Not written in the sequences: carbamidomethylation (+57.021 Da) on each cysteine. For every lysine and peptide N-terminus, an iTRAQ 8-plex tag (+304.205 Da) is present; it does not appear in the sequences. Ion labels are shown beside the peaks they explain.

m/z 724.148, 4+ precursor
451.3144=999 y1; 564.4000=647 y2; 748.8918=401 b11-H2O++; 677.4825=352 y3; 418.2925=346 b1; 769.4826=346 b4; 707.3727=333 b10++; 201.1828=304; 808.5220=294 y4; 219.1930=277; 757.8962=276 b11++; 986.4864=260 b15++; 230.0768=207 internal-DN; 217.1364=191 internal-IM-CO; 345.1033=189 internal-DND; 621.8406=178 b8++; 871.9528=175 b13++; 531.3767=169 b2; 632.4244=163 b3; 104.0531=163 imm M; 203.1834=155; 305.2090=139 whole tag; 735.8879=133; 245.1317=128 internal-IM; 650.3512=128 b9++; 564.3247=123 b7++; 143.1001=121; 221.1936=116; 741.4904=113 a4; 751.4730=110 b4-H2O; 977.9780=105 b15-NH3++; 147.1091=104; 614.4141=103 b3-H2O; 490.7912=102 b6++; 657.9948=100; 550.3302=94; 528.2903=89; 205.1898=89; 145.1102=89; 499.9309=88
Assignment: IITHPNFN(deam)GNTLDNDIMLIK with an M+1 precursor
Confidence: fairly high, 90%
Backbone bonds with an ion: 16 of 19 | Source protein: Trypsin (P00761) | Protein positions: 78-97 | Taxon: Sus scrofa

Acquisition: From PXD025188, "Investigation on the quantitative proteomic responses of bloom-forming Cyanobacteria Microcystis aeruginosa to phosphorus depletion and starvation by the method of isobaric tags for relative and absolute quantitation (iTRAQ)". The biological material was derived from Microcystis aeruginosa. Cleavage enzyme: trypsin. The mass spectrometer used was Q Exactive HF, with HCD as the fragmentation method.